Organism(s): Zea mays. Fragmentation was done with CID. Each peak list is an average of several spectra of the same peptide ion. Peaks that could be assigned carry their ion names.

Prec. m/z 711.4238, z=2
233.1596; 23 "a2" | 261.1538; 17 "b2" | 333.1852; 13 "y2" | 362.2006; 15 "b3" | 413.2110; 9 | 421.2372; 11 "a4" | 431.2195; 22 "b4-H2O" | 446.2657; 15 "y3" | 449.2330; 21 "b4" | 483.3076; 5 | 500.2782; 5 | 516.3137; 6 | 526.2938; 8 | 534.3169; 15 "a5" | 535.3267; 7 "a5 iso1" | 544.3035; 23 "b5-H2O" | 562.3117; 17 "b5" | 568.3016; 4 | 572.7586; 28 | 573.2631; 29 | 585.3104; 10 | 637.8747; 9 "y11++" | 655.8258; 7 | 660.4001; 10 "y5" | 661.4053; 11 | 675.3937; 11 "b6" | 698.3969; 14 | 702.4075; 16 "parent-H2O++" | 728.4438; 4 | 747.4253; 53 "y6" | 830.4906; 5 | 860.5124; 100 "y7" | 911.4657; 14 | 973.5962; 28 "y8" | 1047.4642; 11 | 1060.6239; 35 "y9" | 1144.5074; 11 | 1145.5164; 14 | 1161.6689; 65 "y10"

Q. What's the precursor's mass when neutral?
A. 1420.833 Da, from (m/z − 1.00728) × 2.

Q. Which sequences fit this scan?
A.
* FITSIISTILWK, probability 99%